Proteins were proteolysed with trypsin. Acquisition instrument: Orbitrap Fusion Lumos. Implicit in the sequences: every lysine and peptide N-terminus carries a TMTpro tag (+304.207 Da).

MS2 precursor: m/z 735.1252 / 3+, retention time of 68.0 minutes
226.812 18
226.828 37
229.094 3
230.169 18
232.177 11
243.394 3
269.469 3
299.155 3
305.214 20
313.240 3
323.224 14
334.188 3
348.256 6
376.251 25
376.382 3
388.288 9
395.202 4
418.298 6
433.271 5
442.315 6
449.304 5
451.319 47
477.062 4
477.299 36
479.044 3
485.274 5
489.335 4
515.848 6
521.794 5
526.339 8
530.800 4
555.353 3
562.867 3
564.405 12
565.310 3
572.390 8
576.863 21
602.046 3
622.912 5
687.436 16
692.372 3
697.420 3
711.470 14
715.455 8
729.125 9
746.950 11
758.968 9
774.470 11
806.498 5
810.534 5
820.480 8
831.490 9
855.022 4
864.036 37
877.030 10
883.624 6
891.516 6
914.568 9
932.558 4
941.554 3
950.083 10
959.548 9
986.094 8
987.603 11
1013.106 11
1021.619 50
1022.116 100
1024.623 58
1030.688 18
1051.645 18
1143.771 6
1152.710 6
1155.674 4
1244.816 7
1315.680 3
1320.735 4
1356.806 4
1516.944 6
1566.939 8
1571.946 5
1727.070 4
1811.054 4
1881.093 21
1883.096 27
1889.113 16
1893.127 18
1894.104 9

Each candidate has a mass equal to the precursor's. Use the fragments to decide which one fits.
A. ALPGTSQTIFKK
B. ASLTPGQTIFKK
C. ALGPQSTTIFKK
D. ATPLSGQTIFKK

Answer D: ATPLSGQTIFKK. Ion matches (b and y): 16 for A, 17 for B, 15 for C and 23 for D.

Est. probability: 99%
Annotated peaks: 451.319 (y1) | 883.624 (y2) | 442.315 (y2^2) | 1030.688 (y3) | 515.848 (y3^2) | 1143.771 (y4) | 572.390 (y4^2) | 1244.816 (y5) | 622.912 (y5^2) | 715.455 (y7^2) | 1516.944 (y8) | 758.968 (y8^2) | 1727.070 (y10) | 864.036 (y10^2) | 914.568 (y11^2) | 376.251 (b1) | 477.299 (b2) | 687.436 (b4) | 774.470 (b5) | 831.490 (b6) | 959.548 (b7) | 1320.735 (b10) | 877.030 (b11^2) | 806.498 (y9-18^2) | 855.022 (y10-18^2) | 1155.674 (b9-18) | 348.256 (a1) | 449.304 (a2) | 729.125 (parent-18^3) | 305.214 (tag ion)